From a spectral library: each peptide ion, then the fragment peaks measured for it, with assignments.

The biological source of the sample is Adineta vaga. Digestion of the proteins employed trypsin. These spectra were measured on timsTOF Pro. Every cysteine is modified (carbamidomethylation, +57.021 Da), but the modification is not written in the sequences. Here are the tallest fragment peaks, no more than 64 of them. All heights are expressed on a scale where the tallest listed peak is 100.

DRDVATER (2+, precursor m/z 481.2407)
(255.108,1) = b2-NH3
(370.133,2) = b3-NH3
(387.166,2) = b3
(388.183,2) = y3-NH3
(405.207,2) = y3
(415.215,3) = y7-NH3^2+
(441.212,2)
(472.714,1)
(476.245,5) = y4
(476.907,1)
(557.270,5) = b5
(575.316,5) = y5
(585.300,2)
(617.335,1)
(630.315,1)
(640.303,3) = b6-H2O
(654.306,2)
(658.320,3) = b6
(663.309,1)
(672.333,1) = y6-H2O
(690.342,6) = y6
(703.339,2)
(704.323,1)
(759.351,3)
(759.365,1) = a7
(769.333,1) = b7-H2O
(787.355,4) = b7
(804.373,2)
(814.396,1)
(832.416,3)
(846.444,17) = y7
(917.455,5)
(943.448,6)
(946.404,1)
(961.472,100) = parent
How sure: almost certain, 99%

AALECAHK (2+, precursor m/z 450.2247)
(243.133,2) = int LE
(266.160,5) = y2-H2O
(284.172,12) = y2
(324.130,1)
(325.139,2)
(355.211,8) = y3
(369.133,8) = int CAH
(383.197,4)
(387.144,2)
(403.162,2) = int LEC
(410.175,1)
(437.212,2)
(438.177,1)
(446.263,3)
(452.170,6)
(470.183,5)
(472.185,2)
(474.202,4) = int ALEC
(480.169,3)
(493.189,2)
(497.232,4) = y4-H2O
(498.177,14) = int ECAH
(498.213,1) = y4-NH3
(509.207,3)
(515.240,41) = y4
(516.189,4)
(518.192,2)
(526.179,1)
(545.234,3) = b5
(553.275,2)
(583.267,15)
(583.320,4)
(608.260,4)
(611.258,10)
(623.229,2)
(626.273,30) = y5-H2O
(629.277,7)
(640.253,6)
(644.282,100) = y5
(645.309,1)
(654.304,4)
(658.364,2)
(666.358,2)
(679.343,3)
(682.299,4)
(697.368,3)
(699.317,1)
(699.367,2)
(701.312,2)
(721.345,4)
(721.349,3)
(725.341,2)
(737.397,2)
(739.355,8) = y6-H2O
(751.385,1)
(757.367,90) = y6
(767.355,2)
(768.399,6)
(810.394,4) = y7-H2O
(828.404,27) = y7
(831.411,2)
(882.416,2)
(900.445,4)
(901.479,3)
How sure: almost certain, 99%